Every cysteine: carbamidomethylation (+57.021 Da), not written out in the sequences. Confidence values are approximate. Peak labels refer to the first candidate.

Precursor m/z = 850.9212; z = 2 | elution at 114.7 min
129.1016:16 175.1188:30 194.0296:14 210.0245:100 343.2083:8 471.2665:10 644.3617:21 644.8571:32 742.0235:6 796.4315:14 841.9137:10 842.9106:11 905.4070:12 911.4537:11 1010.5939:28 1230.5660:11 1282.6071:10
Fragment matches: 175.12 -> y1, 905.41 -> y7, 1230.57 -> y10, 343.21 -> b3, 471.27 -> b4, 796.43 -> b7, 841.91 -> parent-H2O^2
Top hit: VSRQPVEGPMWMQR, probability 0.90
Elemental formula: C73H117N23O20S2
Intensity explained: 28%
Source protein: Xanthine permease (xanP, Q88FU0)
Location: 289-302
Measured neutral mass: 1699.828 Da
Order not fixed by the main ion series: V1-R3, P5-E7, G8-Q13

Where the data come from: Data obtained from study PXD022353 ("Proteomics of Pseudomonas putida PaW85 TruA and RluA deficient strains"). The sample was taken from Pseudomonas putida KT2440. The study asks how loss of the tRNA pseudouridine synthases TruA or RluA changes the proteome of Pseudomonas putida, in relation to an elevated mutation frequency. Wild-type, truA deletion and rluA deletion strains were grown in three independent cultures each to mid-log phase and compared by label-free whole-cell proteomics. Sample details: strain: PaW85 (KT2440 isogenic); material: whole cells; genotype: wild type; medium: M9 glucose + casamino acids; time: mid-log phase. Protease used: trypsin. Acquired on LTQ Orbitrap XL.